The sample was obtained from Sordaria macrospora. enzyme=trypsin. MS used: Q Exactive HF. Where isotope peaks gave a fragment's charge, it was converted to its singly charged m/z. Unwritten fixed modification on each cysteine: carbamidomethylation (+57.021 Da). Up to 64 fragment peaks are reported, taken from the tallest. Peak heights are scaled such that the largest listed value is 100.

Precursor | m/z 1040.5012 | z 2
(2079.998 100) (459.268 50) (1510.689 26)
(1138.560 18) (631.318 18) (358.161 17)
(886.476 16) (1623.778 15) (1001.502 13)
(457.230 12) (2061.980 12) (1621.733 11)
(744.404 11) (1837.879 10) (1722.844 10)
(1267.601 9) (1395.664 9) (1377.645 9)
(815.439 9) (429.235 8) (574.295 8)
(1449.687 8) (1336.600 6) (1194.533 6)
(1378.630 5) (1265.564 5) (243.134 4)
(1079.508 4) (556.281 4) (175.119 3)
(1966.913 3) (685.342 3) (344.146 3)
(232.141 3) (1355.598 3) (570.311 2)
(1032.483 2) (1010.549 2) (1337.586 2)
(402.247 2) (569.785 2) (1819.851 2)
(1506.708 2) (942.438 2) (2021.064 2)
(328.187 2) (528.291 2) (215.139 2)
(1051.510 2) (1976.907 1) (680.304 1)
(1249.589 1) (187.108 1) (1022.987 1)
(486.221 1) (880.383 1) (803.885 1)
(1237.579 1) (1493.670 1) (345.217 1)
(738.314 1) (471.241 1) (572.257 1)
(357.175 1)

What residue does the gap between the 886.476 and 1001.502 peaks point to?
The distance between the peaks is 115.026, which fits the residue mass of aspartate (D), 115.027.

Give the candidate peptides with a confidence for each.
IEDVIDQEHDAALGN[Deamidated]GGLGR (99%)

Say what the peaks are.
y1 175.119, a2 215.139, y2 232.141, b2 243.134, int. DVI 328.187, int. EDV 344.146, int. IDQ 357.175, b3 358.161, y4 402.247, a4 429.235, b4 457.230, y5 459.268, int. IDQE 486.221, y12²⁺ 569.785, b5 570.311, y6 574.295, y7 631.318, b6 685.342, y8 744.404, y16-NH3²⁺ 803.885, y9 815.439, y10 886.476, b8 942.438, y11 1001.502, a9 1051.510, b9 1079.508, y12 1138.560, b10 1194.533, a11 1237.579, y13-H2O 1249.589, b11 1265.564, y13 1267.601, b12 1336.600, y14-H2O 1377.645, y14-NH3 1378.630, y14 1395.664, b13 1449.687, y15-NH3 1493.670, b14 1506.708, y15 1510.689, b15 1621.733, y16 1623.778, y17 1722.844, y18-H2O 1819.851, y18 1837.879, y19 1966.913, parent 2079.998

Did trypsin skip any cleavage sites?
The peptide contains none.

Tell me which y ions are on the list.
y1, y2, y4, y5, y6, y7, y8, y9, y10, y11, y12, y13, y14, y15, y16, y17, y18 and y19.

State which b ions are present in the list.
b2, b3, b4, b5, b6, b8, b9, b10, b11, b12, b13, b14 and b15.